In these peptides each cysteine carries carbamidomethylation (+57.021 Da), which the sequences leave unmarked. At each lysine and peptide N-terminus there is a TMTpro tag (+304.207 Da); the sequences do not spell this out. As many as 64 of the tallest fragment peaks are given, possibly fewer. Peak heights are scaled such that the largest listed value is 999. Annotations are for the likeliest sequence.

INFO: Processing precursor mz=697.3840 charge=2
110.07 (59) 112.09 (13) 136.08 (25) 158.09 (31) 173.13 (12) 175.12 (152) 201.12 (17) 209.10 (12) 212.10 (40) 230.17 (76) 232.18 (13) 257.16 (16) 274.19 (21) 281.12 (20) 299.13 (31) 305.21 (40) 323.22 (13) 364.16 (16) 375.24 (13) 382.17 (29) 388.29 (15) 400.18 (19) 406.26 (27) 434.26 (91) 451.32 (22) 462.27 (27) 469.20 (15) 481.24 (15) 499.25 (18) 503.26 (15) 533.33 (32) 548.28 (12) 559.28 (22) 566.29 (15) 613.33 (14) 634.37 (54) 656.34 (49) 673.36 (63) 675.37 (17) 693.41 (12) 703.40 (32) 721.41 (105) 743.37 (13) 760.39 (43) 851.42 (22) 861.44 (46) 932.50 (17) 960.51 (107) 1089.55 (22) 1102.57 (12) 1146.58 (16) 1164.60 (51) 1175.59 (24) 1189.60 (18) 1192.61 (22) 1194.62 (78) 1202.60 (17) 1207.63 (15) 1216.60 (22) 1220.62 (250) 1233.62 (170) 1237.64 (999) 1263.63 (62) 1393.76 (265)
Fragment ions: imm(R-NH3) at 112.09, y1-NH3 at 158.09, y1 at 175.12, y2-NH3 at 257.16, y2 at 274.19, SPN-H2O internal at 281.12, SPN internal at 299.13, whole tag at 305.21, y3 at 375.24, TSPN internal at 400.18, a1 at 406.26, b1 at 434.26, y4 at 462.27, PNSTV internal at 499.25, b2 at 533.33, y5-NH3 at 559.28, b3 at 634.37, y6-NH3 at 656.34, y6 at 673.36, a4 at 693.41, b4-H2O at 703.40, b4 at 721.41, y7-NH3 at 743.37, y7 at 760.39, y8 at 861.44, b6 at 932.50, y9 at 960.51, b8-H2O at 1102.57, precursor at 1393.76
Best hit: EVTSPNSTVR
Conf.: confident
Also possible: none
Theoretical neutral mass: 1392.7533 Da
Precursor mass error: +0.1 ppm
Explained intensity: 38%
Cleavages seen: 8 of 9
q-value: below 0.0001
From protein: Transformation/transcription domain-associated protein (Trrap, A0A1D5RLL4)
Protein positions: 1249-1258

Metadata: The biological source of the sample is Mus musculus. Experimental condition: material: chondrocytes; extract: total protein (unenriched); fraction: 05. The digestion used trypsin. Tandem mass spectra were obtained on Orbitrap Fusion Lumos.